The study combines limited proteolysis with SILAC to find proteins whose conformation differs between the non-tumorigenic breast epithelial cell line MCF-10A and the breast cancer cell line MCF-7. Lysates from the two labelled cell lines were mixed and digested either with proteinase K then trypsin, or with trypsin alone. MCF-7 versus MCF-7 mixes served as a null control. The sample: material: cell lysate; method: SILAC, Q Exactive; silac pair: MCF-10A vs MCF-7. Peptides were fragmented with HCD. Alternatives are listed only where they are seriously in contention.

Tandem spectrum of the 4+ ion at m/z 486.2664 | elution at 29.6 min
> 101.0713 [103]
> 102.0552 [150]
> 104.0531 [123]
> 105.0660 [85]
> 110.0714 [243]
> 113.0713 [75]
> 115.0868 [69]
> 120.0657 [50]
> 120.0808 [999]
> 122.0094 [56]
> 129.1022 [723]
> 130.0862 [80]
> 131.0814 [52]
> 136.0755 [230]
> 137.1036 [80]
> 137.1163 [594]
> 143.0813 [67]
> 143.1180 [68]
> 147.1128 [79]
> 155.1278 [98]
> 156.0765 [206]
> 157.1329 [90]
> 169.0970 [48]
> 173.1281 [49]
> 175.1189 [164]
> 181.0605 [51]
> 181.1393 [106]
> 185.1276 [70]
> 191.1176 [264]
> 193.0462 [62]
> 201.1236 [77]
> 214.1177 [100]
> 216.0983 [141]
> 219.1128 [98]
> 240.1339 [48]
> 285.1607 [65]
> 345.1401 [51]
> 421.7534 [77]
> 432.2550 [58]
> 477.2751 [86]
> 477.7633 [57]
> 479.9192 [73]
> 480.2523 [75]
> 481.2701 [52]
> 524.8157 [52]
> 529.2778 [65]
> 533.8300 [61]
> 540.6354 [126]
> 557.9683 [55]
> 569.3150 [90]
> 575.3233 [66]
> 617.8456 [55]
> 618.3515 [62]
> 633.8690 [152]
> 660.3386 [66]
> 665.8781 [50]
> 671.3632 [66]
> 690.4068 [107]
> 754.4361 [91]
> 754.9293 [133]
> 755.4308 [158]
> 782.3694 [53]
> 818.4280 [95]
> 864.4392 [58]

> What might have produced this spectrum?
FASQELAEKALGKHKER 0.99

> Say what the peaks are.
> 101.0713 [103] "imm(Q)"
> 102.0552 [150] "imm(E)"
> 104.0531 [123] "none"
> 105.0660 [85] "none"
> 110.0714 [243] "imm(H)"
> 113.0713 [75] "none"
> 115.0868 [69] "none"
> 120.0657 [50] "none"
> 120.0808 [999] "imm(F)"
> 122.0094 [56] "none"
> 129.1022 [723] "none"
> 130.0862 [80] "none"
> 131.0814 [52] "none"
> 136.0755 [230] "none"
> 137.1036 [80] "none"
> 137.1163 [594] "none"
> 143.0813 [67] "none"
> 143.1180 [68] "none"
> 147.1128 [79] "none"
> 155.1278 [98] "none"
> 156.0765 [206] "none"
> 157.1329 [90] "none"
> 169.0970 [48] "none"
> 173.1281 [49] "none"
> 175.1189 [164] "y1"
> 181.0605 [51] "none"
> 181.1393 [106] "none"
> 185.1276 [70] "none"
> 191.1176 [264] "a2"
> 193.0462 [62] "none"
> 201.1236 [77] "none"
> 214.1177 [100] "none"
> 216.0983 [141] "none"
> 219.1128 [98] "b2"
> 240.1339 [48] "none"
> 285.1607 [65] "y4++"
> 345.1401 [51] "int SQE"
> 421.7534 [77] "none"
> 432.2550 [58] "y3"
> 477.2751 [86] "none"
> 477.7633 [57] "none"
> 479.9192 [73] "none"
> 480.2523 [75] "none"
> 481.2701 [52] "none"
> 524.8157 [52] "y9-H2O++"
> 529.2778 [65] "b10-H2O++"
> 533.8300 [61] "y9++"
> 540.6354 [126] "none"
> 557.9683 [55] "none"
> 569.3150 [90] "y4"
> 575.3233 [66] "y15+++"
> 617.8456 [55] "none"
> 618.3515 [62] "none"
> 633.8690 [152] "y11++"
> 660.3386 [66] "none"
> 665.8781 [50] "none"
> 671.3632 [66] "none"
> 690.4068 [107] "y12++"
> 754.4361 [91] "y6"
> 754.9293 [133] "y13++"
> 755.4308 [158] "y13++ M+1"
> 782.3694 [53] "none"
> 818.4280 [95] "none"
> 864.4392 [58] "none"

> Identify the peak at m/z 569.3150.
m/z 569.3150 is due to y4, that is, the last 4 residues (HKER), charge 1+.

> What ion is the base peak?
The peak at m/z 120.0808 belongs to imm(F), i.e. the immonium ion of phenylalanine.

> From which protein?
Heterogeneous nuclear ribonucleoprotein F (HNRNPF, P52597), residues 159 to 175.

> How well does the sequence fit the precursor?
We calculate m/z 486.2681, so the error is -3.5 ppm.